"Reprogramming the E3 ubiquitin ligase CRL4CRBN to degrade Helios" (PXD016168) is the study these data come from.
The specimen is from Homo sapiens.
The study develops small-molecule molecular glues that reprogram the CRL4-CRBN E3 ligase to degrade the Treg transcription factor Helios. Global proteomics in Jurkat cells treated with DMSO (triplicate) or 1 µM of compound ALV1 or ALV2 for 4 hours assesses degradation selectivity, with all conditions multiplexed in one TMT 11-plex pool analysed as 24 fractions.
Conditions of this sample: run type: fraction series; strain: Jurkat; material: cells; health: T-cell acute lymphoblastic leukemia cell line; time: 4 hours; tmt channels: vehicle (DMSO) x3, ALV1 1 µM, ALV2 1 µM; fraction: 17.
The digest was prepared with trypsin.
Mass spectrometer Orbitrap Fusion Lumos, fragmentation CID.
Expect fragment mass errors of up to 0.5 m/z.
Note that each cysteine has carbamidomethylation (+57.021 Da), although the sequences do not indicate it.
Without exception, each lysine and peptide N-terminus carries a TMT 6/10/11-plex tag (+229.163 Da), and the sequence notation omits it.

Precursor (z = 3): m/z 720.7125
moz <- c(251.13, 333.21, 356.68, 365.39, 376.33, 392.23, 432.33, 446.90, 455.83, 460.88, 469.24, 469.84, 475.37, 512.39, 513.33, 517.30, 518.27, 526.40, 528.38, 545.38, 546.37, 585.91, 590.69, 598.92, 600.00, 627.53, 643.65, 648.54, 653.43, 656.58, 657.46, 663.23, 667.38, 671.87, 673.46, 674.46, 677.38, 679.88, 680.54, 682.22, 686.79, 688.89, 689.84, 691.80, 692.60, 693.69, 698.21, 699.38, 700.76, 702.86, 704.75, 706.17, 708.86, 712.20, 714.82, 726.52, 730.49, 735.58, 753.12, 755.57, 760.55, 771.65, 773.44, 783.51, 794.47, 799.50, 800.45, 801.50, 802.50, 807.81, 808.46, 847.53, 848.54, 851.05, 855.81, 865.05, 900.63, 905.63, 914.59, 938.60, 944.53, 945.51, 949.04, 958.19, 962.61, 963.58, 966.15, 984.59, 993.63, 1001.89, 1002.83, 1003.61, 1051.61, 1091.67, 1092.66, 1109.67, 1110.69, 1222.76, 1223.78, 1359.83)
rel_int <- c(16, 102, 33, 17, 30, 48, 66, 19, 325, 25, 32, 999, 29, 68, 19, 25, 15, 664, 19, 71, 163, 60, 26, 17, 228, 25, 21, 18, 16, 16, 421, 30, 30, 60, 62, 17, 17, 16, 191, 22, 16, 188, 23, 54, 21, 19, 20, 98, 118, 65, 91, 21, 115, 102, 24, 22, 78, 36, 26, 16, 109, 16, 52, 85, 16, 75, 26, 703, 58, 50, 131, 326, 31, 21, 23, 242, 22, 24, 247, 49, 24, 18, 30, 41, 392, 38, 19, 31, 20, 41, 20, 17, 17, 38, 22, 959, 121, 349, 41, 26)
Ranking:
1) SASAPSAHLFDSSQLVSAR | confident, 99%
Modifications: only the fixed ones; Elemental formula: C90[13C]4H151N26[15N]O31; Theoretical neutral mass: 2159.1174 Da; Mass error: -0.8 ppm; Matched intensity: 73%; Cleavages seen: 15 of 18; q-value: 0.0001; Source protein: Junction-mediating and -regulatory protein (JMY, Q8N9B5); Species: Homo sapiens; Measured neutral mass: 2159.116 Da
Peak assignments:
| m/z | ion |
|---|---|
| 333.21 | y(3) |
| 432.33 | y(4) |
| 545.38 | y(5) |
| 673.46 | y(6) |
| 760.55 | y(7) |
| 847.53 | y(8) |
| 962.61 | y(9) |
| 1109.67 | y(10) |
| 1222.76 | y(11) |
| 1359.83 | y(12) |
| 680.54 | y(12)(2+) |
| 475.37 | b(3) |
| 546.37 | b(4) |
| 730.49 | b(6) |
| 801.50 | b(7) |
| 938.60 | b(8) |
| 469.84 | b(8)(2+) |
| 1051.61 | b(9) |
| 526.40 | b(9)(2+) |
| 600.00 | b(10)(2+) |
| 657.46 | b(11)(2+) |
| 700.76 | b(12)(2+) |
| 865.05 | b(15)(2+) |
| 914.59 | b(16)(2+) |
| 958.19 | b(17)(2+) |
| 993.63 | b(18)(2+) |
| 944.53 | y(9)-H2O |
| 1091.67 | y(10)-H2O |
| 783.51 | b(7)-H2O |
| 674.46 | y(6) M+1 |
| 802.50 | b(7) M+1 |
| 848.54 | y(8) M+1 |
| 945.51 | y(9)-H2O M+1 |
| 963.58 | y(9) M+1 |
| 1092.66 | y(10)-H2O M+1 |
| 1110.69 | y(10) M+1 |
| 1223.78 | y(11) M+1 |